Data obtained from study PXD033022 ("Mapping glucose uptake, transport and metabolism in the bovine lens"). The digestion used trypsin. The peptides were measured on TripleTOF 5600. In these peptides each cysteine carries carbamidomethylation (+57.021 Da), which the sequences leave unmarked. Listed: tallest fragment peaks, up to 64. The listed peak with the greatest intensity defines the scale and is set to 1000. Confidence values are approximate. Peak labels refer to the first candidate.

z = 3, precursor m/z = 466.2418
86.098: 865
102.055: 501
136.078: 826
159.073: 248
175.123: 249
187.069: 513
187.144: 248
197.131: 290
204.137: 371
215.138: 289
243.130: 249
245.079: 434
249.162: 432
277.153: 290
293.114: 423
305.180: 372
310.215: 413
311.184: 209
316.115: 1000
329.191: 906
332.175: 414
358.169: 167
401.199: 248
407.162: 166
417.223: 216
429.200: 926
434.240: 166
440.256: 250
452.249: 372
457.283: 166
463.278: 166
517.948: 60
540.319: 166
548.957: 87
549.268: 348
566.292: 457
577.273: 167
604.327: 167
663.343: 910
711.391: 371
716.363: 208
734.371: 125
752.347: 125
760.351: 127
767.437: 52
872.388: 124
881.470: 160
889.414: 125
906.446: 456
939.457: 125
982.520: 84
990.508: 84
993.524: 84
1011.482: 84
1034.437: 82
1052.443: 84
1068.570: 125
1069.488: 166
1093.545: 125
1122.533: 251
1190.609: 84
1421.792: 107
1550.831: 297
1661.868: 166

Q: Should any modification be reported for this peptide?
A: None.

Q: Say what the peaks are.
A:
m/z 204.137: y2+
m/z 305.180: y3+
m/z 452.249: y4+
m/z 566.292: y5+
m/z 663.343: y6+
m/z 332.175: y6++
m/z 1069.488: y9+
m/z 215.138: b2+
m/z 734.371: b6+
m/z 434.240: y4-H2O+
m/z 549.268: y5-NH3+
m/z 197.131: b2-H2O+
m/z 310.215: b3-H2O+
m/z 716.363: b6-H2O+
m/z 187.144: a2+
m/z 277.153: int. LY
m/z 293.114: int. YE
m/z 86.098: imm. L/I
m/z 102.055: imm. E

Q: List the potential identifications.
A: ITLYENPNFTGK
Reliability: 99%

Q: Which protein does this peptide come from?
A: Beta-crystallin B2 (CRYBB2, P02522), residues 109 to 120.

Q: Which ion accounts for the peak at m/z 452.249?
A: mz=452.249; ion=y4+; description=the last 4 residues (FTGK), charge 1+